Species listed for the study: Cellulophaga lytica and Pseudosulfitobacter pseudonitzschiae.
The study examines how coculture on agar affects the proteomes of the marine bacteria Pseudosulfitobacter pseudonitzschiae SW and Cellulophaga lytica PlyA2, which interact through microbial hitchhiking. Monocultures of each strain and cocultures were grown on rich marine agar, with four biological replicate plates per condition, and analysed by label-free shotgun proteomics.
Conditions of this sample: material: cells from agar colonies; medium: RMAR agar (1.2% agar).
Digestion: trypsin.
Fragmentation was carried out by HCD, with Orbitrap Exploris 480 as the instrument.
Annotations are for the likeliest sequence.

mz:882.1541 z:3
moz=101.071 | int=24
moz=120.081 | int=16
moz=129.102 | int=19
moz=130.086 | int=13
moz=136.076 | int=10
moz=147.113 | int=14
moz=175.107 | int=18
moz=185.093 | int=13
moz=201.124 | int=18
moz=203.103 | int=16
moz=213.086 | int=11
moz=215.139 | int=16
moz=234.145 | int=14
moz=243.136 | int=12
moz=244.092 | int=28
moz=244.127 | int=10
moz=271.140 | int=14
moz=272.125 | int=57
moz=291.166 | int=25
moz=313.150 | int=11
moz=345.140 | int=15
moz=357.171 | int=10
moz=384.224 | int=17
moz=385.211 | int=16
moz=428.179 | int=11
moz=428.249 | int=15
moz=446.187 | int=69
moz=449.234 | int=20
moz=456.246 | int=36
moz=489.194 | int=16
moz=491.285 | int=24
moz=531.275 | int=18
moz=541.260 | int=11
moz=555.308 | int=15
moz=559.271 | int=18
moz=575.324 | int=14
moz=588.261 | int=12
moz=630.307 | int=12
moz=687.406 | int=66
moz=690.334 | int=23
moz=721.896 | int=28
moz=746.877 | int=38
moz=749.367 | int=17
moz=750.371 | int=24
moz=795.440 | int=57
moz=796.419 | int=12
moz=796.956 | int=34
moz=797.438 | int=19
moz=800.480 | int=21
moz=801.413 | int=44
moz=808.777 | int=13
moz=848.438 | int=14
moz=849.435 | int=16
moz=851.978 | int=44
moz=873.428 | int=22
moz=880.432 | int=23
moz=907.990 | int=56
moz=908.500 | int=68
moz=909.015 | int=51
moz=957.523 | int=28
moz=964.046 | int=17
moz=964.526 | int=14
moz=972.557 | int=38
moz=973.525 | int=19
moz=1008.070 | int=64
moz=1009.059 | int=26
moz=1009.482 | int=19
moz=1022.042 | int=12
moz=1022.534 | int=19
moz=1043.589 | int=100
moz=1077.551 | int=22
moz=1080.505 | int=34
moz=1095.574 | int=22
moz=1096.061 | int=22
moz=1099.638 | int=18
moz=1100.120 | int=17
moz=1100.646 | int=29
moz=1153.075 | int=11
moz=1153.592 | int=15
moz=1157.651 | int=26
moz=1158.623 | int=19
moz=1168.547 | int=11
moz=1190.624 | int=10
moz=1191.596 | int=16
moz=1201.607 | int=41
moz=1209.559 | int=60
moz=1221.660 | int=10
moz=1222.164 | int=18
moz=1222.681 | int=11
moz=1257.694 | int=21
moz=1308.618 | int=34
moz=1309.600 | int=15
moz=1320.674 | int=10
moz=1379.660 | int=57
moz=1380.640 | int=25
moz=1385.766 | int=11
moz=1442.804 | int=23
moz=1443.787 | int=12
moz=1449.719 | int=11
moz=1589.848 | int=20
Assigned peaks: [(147.113, "y1 +K"), (234.145, "y2 +S"), (291.166, "y3 +G"), (491.285, "y5 +SI"), (687.406, "y7 +PV"), (800.480, "y8 +L"), (1099.638, "y11 +NGK"), (1257.694, "y13 +SA"), (1385.766, "y15 +GA"), (1442.804, "y16 +G"), (721.896, "y16²⁺"), (1589.848, "y17 +F"), (795.440, "y17²⁺"), (851.978, "y18²⁺ +I"), (972.557, "y20²⁺ +QL"), (1008.070, "y21²⁺ +A"), (1043.589, "y22²⁺ +A"), (1100.120, "y23²⁺ +I"), (1157.651, "y24²⁺ +D"), (1221.660, "y25²⁺ +Q"), (203.103, "b2 +TT"), (446.187, "b4 +QD"), (559.271, "b5 +I"), (630.307, "b6 +A"), (129.102, "y1-H2O"), (130.086, "y1-NH3"), (964.046, "y20-NH3²⁺"), (185.093, "b2-H2O"), (313.150, "b3-H2O"), (428.179, "b4-H2O"), (541.260, "b5-H2O"), (175.107, "a2"), (531.275, "a5"), (271.140, "internal AAQ"), (345.140, "internal TQD"), (384.224, "internal IAAQ"), (101.071, "Imm-Q"), (120.081, "Imm-F"), (1222.164, "y25²⁺+i")]
Proposed sequence: TTQDIAAQLIFGGASANGKLPVSIGSK [99%]
Mods: none; Monoisotopic mass: 2643.4232 Da; Error: +6.5 ppm; Cleavages seen: 18 of 26; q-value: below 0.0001; Protein: beta-N-acetylhexosaminidase (Celly_0751, F0RBW7); Position in protein: 536-562